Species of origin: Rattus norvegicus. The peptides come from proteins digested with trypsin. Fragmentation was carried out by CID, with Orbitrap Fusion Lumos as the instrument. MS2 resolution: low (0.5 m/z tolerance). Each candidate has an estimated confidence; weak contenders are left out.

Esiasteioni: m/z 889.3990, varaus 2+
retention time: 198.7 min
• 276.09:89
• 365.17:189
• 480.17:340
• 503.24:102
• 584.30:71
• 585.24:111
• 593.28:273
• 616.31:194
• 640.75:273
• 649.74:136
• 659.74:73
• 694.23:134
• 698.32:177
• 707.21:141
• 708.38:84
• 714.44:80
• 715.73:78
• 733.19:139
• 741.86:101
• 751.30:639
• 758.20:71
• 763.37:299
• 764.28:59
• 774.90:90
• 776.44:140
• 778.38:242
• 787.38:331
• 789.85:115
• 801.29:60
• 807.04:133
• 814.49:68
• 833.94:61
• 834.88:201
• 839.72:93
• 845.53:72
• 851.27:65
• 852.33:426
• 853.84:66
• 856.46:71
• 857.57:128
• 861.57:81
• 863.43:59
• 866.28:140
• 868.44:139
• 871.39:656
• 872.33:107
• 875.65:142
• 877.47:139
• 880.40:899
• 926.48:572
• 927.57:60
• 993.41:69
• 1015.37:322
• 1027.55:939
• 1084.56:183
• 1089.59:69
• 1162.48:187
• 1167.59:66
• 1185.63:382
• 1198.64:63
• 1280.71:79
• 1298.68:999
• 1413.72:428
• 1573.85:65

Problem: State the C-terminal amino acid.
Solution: Tryptophan, i.e. W.

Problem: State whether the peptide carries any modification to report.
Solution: Yes: a TMT 6/10/11-plex tag on the N-terminus, oxidation on M5 and carbamidomethylation on C12.

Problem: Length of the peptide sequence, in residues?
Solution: Residues: 13.

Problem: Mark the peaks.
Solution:
- 365.17: y2 +C(+57.02)W
- 480.17: y3 +D
- 593.28: y4 +L
- 694.23: y5 +T
- 751.30: y6 +G
- 852.33: y7 +T
- 1015.37: y8 +Y
- 1162.48: y9 +M(+15.99)
- 503.24: b3 +(+229.16)-GTD
- 616.31: b4 +I
- 763.37: b5 +M(+15.99)
- 926.48: b6 +Y
- 1027.55: b7 +T
- 1084.56: b8 +G
- 1185.63: b9 +T
- 1298.68: b10 +L
- 1413.72: b11 +D
- 1573.85: b12 +C(+57.02)
- 1167.59: b9-H2O
- 1280.71: b10-H2O
- 880.40: prec-H2O²⁺
- 764.28: b5 isotope
- 927.57: b6 isotope

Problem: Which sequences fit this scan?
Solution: (+229.16)-GTDIM(+15.99)YTGTLDC(+57.02)W
P(correct): 0.99

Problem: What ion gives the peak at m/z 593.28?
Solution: mz=593.28; ion=y4; description=the last 4 residues (LDCW), charge 1+